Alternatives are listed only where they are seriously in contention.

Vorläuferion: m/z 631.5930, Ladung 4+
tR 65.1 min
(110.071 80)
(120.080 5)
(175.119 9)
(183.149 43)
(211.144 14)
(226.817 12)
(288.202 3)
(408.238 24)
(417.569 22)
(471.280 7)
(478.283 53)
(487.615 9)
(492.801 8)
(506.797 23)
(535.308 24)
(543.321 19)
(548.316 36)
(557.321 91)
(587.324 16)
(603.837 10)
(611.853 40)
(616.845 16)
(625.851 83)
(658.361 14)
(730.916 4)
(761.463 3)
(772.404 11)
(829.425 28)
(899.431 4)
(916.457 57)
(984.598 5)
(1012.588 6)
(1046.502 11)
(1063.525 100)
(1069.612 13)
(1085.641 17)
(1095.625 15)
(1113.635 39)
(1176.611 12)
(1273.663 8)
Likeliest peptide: (tmtpro)-RVFAYATHPIFSGNAANNLR
P(correct): 0.99
Precursor mass error: -1.5 ppm
Bond coverage: 13 of 19
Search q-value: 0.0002
Order not shown by the fragments: R1-Y5, A16-N18
Labelled peaks: [(175.119, "y1"), (288.202, "y2"), (587.324, "y5"), (658.361, "y6"), (772.404, "y7"), (829.425, "y8"), (916.457, "y9"), (1063.525, "y10"), (1176.611, "y11"), (1273.663, "y12"), (471.280, "b5^2"), (1012.588, "b6"), (506.797, "b6^2"), (1113.635, "b7"), (557.321, "b7^2"), (625.851, "b8^2"), (417.569, "b8^3"), (730.916, "b10^2"), (487.615, "b10^3"), (899.431, "y9-NH3"), (1046.502, "y10-NH3"), (761.463, "b4-NH3"), (1095.625, "b7-H2O"), (548.316, "b7-H2O^2"), (616.845, "b8-H2O^2"), (984.598, "a6"), (1085.641, "a7"), (183.149, "int(PI-CO)"), (211.144, "int(PI)"), (110.071, "imm(H)"), (120.080, "imm(F)")]

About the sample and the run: Proteins were proteolysed with trypsin. The instrument was Orbitrap Fusion Lumos.